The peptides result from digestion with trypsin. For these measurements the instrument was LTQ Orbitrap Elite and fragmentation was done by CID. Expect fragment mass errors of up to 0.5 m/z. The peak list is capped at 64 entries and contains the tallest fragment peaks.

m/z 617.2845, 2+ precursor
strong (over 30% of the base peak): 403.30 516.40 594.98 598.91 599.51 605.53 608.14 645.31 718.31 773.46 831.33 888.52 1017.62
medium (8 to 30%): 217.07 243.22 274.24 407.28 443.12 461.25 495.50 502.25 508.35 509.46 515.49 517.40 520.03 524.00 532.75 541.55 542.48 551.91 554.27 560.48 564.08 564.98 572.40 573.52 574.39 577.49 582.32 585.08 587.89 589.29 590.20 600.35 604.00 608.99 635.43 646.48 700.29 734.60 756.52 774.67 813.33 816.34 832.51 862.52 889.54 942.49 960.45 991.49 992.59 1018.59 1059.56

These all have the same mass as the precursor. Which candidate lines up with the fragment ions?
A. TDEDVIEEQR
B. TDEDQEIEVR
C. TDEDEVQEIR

B fits best. Per candidate, the matched b and y ions number 8 for A, 15 for B and 8 for C.

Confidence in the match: 99%
Ions assigned: [(217.07, "b2"), (274.24, "y2"), (403.30, "y3"), (443.12, "b4-H2O"), (461.25, "b4"), (509.46, "y8^2+"), (516.40, "y4"), (517.40, "y4 isotope"), (589.29, "b5"), (608.14, "p-H2O^2+"), (645.31, "y5"), (646.48, "y5 isotope"), (700.29, "b6-H2O"), (718.31, "b6"), (773.46, "y6"), (813.33, "b7-H2O"), (831.33, "b7"), (832.51, "b7 isotope"), (888.52, "y7"), (889.54, "y7 isotope"), (942.49, "b8-H2O"), (960.45, "b8"), (1017.62, "y8"), (1018.59, "y8 isotope"), (1059.56, "b9")]